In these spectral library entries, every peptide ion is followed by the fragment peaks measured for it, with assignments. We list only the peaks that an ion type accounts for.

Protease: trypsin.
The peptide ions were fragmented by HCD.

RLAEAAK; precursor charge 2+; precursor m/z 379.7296
[84.080]=49 "imm(K-NH3)"; [86.096]=29 "imm(L/I)"; [102.055]=8 "imm(E)"; [129.102]=100 "y1-H2O"; [130.086]=62 "y1-NH3"; [147.112]=75 "y1"; [200.139]=6 "y2-H2O"; [218.149]=24 "y2"; [289.187]=10 "y3"; [341.229]=12 "b3";
[442.278]=11 "a4"; [453.245]=8 "b4-NH3"; [470.272]=73 "b4"; [513.314]=26 "a5"; [524.283]=9 "b5-NH3"; [541.309]=82 "b5"; [584.351]=82 "a6"; [612.346]=49 "b6"
Estimated confidence: highly likely

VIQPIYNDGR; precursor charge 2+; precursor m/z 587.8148
[86.096]=12 "imm(L/I)"; [101.070]=13 "imm(Q)"; [175.118]=31 "y1"; [185.164]=27 "a2"; [213.159]=15 "b2"; [232.141]=10 "y2"; [341.219]=9 "b3"; [461.210]=11 "y4"; [472.733]=29 "y8-H2O²⁺"; [624.271]=17 "y5";
[828.454]=23 "b7"; [834.409]=100 "y7"; [945.440]=10 "y8-NH3"; [962.466]=12 "y8"
Estimated confidence: almost certain

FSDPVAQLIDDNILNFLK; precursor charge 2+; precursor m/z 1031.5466
[120.080]=38 "imm(F)"; [169.133]=69 "PV-CO internal"; [197.128]=38 "PV internal"; [268.166]=25 "PVA internal"; [313.189]=22 "AQL internal"; [350.134]=39 "b3"; [396.224]=27 "PVAQ internal"; [407.264]=30 "y3"; [509.309]=24 "PVAQL internal"; [521.305]=36 "y4";
[546.256]=38 "b5"; [617.295]=30 "b6"; [634.397]=32 "y5"; [745.346]=42 "b7"; [976.548]=25 "y8"; [1091.575]=86 "y9"; [1204.652]=100 "y10"; [1317.725]=57 "y11"; [1445.809]=32 "y12"; [1516.818]=80 "y13"
Estimated confidence: almost certain

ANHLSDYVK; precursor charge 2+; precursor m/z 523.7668
[86.096]=100 "imm(L/I)"; [110.071]=25 "imm(H)"; [129.102]=60 "y1-H2O"; [130.086]=24 "y1-NH3"; [136.075]=24 "imm(Y)"; [147.112]=70 "y1"; [246.180]=26 "y2"; [323.146]=24 "b3"; [431.228]=66 "y7²⁺"; [506.252]=25 "y4-H2O";
[515.256]=38 "precursor-NH3²⁺"; [611.304]=32 "y5"; [724.384]=40 "y6"; [801.357]=23 "b7"
Estimated confidence: almost certain

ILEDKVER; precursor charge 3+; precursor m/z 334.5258
[84.081]=23 "imm(K-NH3)"; [86.096]=100 "imm(L/I)"; [102.055]=5 "imm(E)"; [175.119]=24 "y1"; [266.162]=9 "y4²⁺"; [304.161]=10 "y2"; [379.195]=12 "y6-H2O²⁺"; [403.229]=19 "y3"; [531.324]=15 "y4"; [646.350]=17 "y5";
[775.392]=12 "y6"
Estimated confidence: almost certain

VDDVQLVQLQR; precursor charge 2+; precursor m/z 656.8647
[175.118]=25 "y1"; [187.107]=26 "a2"; [215.102]=19 "b2"; [228.135]=11 "VQ internal"; [303.176]=14 "y2"; [330.129]=75 "b3"; [401.202]=18 "a4"; [429.201]=12 "b4"; [458.189]=11 "DDVQ internal"; [529.261]=39 "a5";
[539.245]=12 "b5-H2O"; [544.318]=46 "y4"; [557.258]=47 "b5"; [643.388]=64 "y5"; [670.334]=21 "b6"; [756.472]=68 "y6"; [867.501]=15 "y7-NH3"; [884.528]=100 "y7"; [983.607]=14 "y8"; [1098.623]=18 "y9"
Estimated confidence: almost certain